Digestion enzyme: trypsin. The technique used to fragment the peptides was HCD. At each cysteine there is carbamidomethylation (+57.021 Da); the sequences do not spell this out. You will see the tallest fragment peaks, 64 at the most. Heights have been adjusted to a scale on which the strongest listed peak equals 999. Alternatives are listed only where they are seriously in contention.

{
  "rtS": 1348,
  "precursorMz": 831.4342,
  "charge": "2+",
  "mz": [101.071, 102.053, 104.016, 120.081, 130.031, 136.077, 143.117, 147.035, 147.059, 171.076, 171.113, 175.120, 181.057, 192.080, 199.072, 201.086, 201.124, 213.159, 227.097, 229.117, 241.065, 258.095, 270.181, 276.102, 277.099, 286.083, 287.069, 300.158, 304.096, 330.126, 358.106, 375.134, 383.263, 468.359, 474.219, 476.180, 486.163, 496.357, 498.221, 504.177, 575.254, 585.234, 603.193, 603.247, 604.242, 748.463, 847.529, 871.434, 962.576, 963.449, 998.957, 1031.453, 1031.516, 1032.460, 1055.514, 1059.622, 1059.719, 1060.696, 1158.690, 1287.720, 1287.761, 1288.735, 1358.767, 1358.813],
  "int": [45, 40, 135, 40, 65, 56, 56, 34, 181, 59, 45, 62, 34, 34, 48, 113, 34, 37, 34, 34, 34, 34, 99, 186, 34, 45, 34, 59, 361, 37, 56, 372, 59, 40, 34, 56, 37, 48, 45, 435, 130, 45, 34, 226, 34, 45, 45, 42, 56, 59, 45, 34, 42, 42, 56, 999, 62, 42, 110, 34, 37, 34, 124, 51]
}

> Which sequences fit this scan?
CE(+14.02)AEVPDVSFLLLR (0.90)

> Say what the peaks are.
m/z 120.081: immonium F
m/z 175.120: y1
m/z 201.086: internal-AE
m/z 201.124: internal-EV-CO
m/z 229.117: internal-EV
m/z 276.102: a2
m/z 286.083: b2-H2O
m/z 300.158: internal-AEV
m/z 304.096: b2
m/z 375.134: b3
m/z 476.180: a4
m/z 486.163: b4-H2O
m/z 496.357: y4-H2O
m/z 504.177: b4
m/z 575.254: a5
m/z 585.234: b5-H2O
m/z 603.247: b5
m/z 748.463: y6
m/z 847.529: y7
m/z 962.576: y8
m/z 1059.622: y9
m/z 1158.690: y10
m/z 1287.720: y11
m/z 1358.767: y12